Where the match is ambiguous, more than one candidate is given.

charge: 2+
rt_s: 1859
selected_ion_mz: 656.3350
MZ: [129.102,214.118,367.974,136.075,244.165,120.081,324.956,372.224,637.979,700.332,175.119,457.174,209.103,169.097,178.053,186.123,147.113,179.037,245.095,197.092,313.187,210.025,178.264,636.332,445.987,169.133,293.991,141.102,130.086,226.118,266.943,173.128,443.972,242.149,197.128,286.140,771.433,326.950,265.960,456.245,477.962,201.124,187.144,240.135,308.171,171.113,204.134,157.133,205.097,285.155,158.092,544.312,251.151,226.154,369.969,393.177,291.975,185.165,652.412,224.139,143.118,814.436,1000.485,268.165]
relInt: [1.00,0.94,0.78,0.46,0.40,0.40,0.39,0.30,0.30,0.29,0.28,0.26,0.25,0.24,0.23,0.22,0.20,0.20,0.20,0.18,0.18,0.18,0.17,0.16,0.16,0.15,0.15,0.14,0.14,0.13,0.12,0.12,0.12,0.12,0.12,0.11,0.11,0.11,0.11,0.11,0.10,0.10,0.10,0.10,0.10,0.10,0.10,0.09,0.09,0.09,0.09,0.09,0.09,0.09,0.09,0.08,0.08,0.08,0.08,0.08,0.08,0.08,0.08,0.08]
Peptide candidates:
1. VNVADIPM[Oxidation]PDPK (almost certain)
Modifications: oxidation on M8
Chemical formula: C57H94N14O19S
Error: +1.1 ppm
Matched intensity: 35%
Neutral mass: 1310.655 Da
Residues whose order the peaks leave open: V1-N2, A4-I6, P7-M8, P9-D10
Identified fragments: 147.113: y1, 244.165: y2, 456.245: y4, 700.332: y6, 214.118: b2, 313.187: b3, 129.102: y1-H2O, 130.086: y1-NH3, 226.154: y2-H2O, 636.332: y6-CH4SO, 197.092: b2-NH3, 186.123: a2, 285.155: int. NVA, 286.140: int. VAD, 457.174: int. PM[Oxidation]PD

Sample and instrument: Proteolysis was carried out with trypsin. Precursors were fragmented using HCD; instrument: Orbitrap Fusion Lumos.